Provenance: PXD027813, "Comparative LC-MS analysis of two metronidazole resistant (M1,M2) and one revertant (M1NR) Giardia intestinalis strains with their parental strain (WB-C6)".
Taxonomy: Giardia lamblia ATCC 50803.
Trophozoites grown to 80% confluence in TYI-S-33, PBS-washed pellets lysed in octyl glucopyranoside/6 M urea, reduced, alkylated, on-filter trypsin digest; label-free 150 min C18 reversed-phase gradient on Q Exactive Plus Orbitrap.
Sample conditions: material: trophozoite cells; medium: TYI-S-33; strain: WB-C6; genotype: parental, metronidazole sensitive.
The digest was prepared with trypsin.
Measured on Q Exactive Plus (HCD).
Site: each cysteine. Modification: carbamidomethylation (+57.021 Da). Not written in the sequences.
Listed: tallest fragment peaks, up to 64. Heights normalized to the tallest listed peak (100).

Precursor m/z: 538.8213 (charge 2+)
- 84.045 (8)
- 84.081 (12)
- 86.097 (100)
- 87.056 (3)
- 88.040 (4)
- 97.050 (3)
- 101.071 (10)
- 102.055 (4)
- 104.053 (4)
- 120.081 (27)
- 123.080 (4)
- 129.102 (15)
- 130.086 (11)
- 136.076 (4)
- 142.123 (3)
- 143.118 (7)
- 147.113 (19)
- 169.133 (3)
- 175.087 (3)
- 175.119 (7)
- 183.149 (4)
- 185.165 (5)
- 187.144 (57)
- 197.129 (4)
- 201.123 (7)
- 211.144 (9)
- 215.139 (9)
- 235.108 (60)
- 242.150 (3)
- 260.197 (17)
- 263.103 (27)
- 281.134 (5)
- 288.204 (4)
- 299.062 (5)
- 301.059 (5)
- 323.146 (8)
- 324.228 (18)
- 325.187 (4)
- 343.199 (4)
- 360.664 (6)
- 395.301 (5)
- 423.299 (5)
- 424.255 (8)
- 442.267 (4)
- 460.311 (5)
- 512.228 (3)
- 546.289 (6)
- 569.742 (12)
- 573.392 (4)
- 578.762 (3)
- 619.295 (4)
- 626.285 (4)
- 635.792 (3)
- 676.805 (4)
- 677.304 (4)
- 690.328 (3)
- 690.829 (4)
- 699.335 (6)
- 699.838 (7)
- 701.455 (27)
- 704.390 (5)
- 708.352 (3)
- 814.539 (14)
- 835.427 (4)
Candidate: DFLGAITVLK [very high]
Elemental formula: C51H85N11O14
Intensity explained: 65%
Bond coverage: 6 of 9
Taxon: Giardia intestinalis
Neutral mass: 1075.628 Da
Annotated peaks:
- 84.045 (8) (?)
- 84.081 (12) (imm(K-NH3))
- 86.097 (100) (imm(L/I))
- 87.056 (3) (?)
- 88.040 (4) (a1)
- 97.050 (3) (?)
- 101.071 (10) (?)
- 102.055 (4) (?)
- 104.053 (4) (?)
- 120.081 (27) (imm(F))
- 123.080 (4) (?)
- 129.102 (15) (y1-H2O)
- 130.086 (11) (y1-NH3)
- 136.076 (4) (?)
- 142.123 (3) (?)
- 143.118 (7) (?)
- 147.113 (19) (y1)
- 169.133 (3) (?)
- 175.087 (3) (?)
- 175.119 (7) (?)
- 183.149 (4) (?)
- 185.165 (5) (?)
- 187.144 (57) (internal IT-CO)
- 197.129 (4) (internal IT-H2O)
- 201.123 (7) (internal TV)
- 211.144 (9) (?)
- 215.139 (9) (internal IT)
- 235.108 (60) (a2)
- 242.150 (3) (internal LGA)
- 260.197 (17) (y2)
- 263.103 (27) (b2)
- 281.134 (5) (?)
- 288.204 (4) (?)
- 299.062 (5) (?)
- 301.059 (5) (?)
- 323.146 (8) (?)
- 324.228 (18) (?)
- 325.187 (4) (?)
- 343.199 (4) (internal GAIT)
- 360.664 (6) (?)
- 395.301 (5) (?)
- 423.299 (5) (?)
- 424.255 (8) (?)
- 442.267 (4) (?)
- 460.311 (5) (y4)
- 512.228 (3) (?)
- 546.289 (6) (?)
- 569.742 (12) (?)
- 573.392 (4) (y5)
- 578.762 (3) (?)
- 619.295 (4) (?)
- 626.285 (4) (?)
- 635.792 (3) (?)
- 676.805 (4) (?)
- 677.304 (4) (?)
- 690.328 (3) (?)
- 690.829 (4) (?)
- 699.335 (6) (?)
- 699.838 (7) (?)
- 701.455 (27) (y7)
- 704.390 (5) (?)
- 708.352 (3) (?)
- 814.539 (14) (y8)
- 835.427 (4) (?)